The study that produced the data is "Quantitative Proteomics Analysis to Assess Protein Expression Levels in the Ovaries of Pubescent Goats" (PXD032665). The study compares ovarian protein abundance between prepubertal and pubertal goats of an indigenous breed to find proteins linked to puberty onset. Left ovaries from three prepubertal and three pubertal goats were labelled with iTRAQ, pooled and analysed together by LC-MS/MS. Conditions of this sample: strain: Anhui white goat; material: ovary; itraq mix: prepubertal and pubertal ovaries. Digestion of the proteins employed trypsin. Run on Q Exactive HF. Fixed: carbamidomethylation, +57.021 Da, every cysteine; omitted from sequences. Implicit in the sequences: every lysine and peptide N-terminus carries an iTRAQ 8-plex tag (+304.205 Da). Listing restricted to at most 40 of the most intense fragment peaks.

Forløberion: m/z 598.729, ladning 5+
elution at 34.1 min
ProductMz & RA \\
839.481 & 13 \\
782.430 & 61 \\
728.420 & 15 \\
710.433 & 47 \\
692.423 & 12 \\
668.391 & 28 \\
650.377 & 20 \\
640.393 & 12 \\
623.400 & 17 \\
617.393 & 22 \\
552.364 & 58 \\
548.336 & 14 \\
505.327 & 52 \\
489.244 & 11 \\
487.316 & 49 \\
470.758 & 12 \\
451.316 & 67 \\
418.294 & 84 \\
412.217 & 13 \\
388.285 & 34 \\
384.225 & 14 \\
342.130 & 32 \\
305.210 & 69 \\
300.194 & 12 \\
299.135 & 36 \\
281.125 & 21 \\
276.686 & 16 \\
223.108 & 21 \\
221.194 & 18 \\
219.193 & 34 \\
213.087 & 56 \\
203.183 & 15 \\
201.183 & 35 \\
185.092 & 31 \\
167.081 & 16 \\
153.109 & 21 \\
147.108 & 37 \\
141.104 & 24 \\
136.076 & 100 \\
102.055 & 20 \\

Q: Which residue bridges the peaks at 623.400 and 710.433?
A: The two peaks differ by 87.033; this matches serine (S), residue mass 87.032.

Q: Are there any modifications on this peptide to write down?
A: No reportable modification.

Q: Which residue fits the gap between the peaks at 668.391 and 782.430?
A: Spacing 114.039 -> asparagine (N), residue mass 114.043.

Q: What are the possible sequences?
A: ISYNPDEPSKPSNIESATK
Assignment confidence: 0.99

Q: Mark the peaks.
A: Imm-E 102.06 | Imm-Y 136.08 | int PS-H2O 167.08 | int PS 185.09 | int PD 213.09 | y2++ 276.69 | int PSN-H2O 281.13 | int PSN 299.14 | tag ion 305.21 | int PDE 342.13 | int PSNI 412.22 | b1 418.29 | y1 451.32 | b2-H2O 487.32 | b2 505.33 | y2 552.36 | int PSK 617.39 | y3 623.40 | a3 640.39 | b3-H2O 650.38 | b3 668.39 | y4-H2O 692.42 | y4 710.43 | b4 782.43 | y5 839.48

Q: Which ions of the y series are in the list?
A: y1, y2, y3, y4 and y5.